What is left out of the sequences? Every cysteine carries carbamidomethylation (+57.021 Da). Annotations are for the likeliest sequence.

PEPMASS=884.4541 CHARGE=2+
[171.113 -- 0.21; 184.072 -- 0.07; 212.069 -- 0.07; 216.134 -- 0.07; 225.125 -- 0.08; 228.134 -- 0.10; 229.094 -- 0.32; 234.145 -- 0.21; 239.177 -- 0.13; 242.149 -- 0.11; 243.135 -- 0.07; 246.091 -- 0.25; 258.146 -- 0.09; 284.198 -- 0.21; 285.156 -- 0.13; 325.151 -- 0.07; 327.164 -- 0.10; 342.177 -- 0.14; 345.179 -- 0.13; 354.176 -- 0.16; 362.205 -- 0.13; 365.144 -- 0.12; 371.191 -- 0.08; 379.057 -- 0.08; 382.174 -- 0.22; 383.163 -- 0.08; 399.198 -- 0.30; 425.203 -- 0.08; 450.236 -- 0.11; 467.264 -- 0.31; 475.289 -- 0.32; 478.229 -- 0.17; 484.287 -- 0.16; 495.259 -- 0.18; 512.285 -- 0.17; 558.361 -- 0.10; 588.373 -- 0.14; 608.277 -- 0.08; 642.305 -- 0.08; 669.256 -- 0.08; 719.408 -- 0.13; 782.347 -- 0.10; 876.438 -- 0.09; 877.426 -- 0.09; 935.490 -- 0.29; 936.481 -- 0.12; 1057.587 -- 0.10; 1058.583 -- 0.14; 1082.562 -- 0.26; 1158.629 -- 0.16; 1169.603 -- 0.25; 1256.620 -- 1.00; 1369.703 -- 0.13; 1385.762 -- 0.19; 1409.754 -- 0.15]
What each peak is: 171.113 b(2) | 216.134 y(2)-H2O | 228.134 internal LN | 229.094 internal NN | 234.145 y(2) | 242.149 internal LQ | 285.156 b(3) | 342.177 internal LNN | 345.179 y(3)-NH3 | 362.205 y(3) | 382.174 b(4)-NH3 | 399.198 b(4) | 475.289 y(4) | 484.287 a(5) | 495.259 b(5)-NH3 | 512.285 b(5) | 588.373 y(5) | 719.408 y(6) | 935.490 y(8) | 1082.562 y(9) | 1169.603 y(10) | 1256.620 y(11) | 1369.703 y(12)
Likeliest peptide: GLNNISSFSEMLLQSK
Reliability: very strong, 99%
Mods: none
Elemental formula: C76H126N20O26S
Intensity explained: 57%
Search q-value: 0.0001
Measured neutral mass: 1766.894 Da
Order not fixed by the main ion series: G1-L2, S9-E10, S15-K16

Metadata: Sample conditions: organism: Plasmodium falciparum; strain: NF54; extract: streptavidin pull-down of biotinylated proteins; method: nanoLC-MS/MS Orbitrap Exploris 480 DDA positive mode. Peptides were produced with trypsin as the protease. Fragmentation was carried out by HCD.